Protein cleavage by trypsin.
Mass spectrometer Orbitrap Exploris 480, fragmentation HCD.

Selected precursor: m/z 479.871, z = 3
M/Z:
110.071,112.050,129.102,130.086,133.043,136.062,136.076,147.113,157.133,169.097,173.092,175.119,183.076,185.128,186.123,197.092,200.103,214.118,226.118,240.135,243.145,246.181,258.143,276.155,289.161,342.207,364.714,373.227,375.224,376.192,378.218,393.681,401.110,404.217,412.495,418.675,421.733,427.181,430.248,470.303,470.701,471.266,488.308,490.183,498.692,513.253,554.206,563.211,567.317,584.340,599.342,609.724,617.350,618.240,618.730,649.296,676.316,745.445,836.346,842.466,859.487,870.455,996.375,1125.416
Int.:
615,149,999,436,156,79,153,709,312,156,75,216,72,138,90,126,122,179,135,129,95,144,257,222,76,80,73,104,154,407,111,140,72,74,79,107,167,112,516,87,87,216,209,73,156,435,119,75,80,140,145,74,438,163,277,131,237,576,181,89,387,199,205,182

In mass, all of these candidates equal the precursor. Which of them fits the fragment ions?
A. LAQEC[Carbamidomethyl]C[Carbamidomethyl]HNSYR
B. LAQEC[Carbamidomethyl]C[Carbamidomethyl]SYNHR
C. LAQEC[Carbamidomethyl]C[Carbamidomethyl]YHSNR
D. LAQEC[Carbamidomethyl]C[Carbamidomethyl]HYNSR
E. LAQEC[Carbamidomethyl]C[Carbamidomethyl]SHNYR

Selected: C, LAQEC[Carbamidomethyl]C[Carbamidomethyl]YHSNR.

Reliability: 0.99
Fragment ions: H immonium at 110.071, C(cam) immonium at 133.043, Y immonium at 136.076, a2 at 157.133, y1 at 175.119, b2 at 185.128, y2 at 289.161, y3 at 376.192, y6++ at 418.675, y7-NH3++ at 490.183, y7++ at 498.692, y4 at 513.253, y8-H2O++ at 554.206, y8++ at 563.211, y9-H2O++ at 618.240, y9-NH3++ at 618.730, y5 at 676.316, y6 at 836.346, y7 at 996.375, y8 at 1125.416
Probably mixed in: VNKELVEK (2+), giving y1 at 147.113, b2 at 214.118, y2 at 276.155, y3 at 375.224, y4 at 488.308, b5 at 584.340, y5 at 617.350, y6 at 745.445, y7 at 859.487